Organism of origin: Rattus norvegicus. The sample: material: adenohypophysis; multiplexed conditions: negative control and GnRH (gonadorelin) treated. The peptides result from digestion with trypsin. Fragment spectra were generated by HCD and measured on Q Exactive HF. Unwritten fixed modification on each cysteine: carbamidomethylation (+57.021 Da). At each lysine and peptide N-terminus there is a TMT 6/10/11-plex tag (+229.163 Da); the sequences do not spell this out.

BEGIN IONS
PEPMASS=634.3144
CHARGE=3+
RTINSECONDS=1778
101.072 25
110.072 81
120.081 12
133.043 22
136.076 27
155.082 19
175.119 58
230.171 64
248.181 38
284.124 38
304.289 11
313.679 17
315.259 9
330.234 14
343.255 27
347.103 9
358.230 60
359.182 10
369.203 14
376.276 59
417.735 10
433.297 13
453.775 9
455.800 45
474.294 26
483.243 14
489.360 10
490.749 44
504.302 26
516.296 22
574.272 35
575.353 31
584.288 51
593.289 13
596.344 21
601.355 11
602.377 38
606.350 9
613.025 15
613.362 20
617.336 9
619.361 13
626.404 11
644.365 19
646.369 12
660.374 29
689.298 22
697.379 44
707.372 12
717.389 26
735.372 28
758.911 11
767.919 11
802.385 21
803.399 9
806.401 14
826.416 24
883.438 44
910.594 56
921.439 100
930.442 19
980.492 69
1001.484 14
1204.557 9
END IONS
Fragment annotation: y1 +R 175.12, y3 +GH 369.20, y4 +N 483.24, y5 +T 584.29, y6 +I 697.38, y7 +E 826.42, y8 +G 883.44, y9 +P 980.49, y9^2 490.75, b1 +I 343.26, b2 +M 474.29, b4 +TC 735.37, b5 +A 806.40, b6 +D 921.44, b9 +PGE 1204.56, a1 315.26, internal-PG 155.08, internal-ADP 284.12, internal-CAD 347.10, immonium H 110.07, immonium C(cam) 133.04, cleaved tag 230.17
Likeliest peptide: IMTCADPGEITNGHR
Reliability: 99%
Lower-ranked matches: none close
Modified residues: only the fixed ones
Chemical formula: C75[13C]4H130N23[15N]O26S2
Theoretical neutral mass: 1899.9134 Da
Precursor error: +4.2 ppm
Explained intensity: 47%
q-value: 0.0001
From protein: Seizure 6-like protein 2 (Sez6l2, A6I9J3)
Position in protein: 702-716
Organism: Rattus norvegicus
Observed mass: 1899.921 Da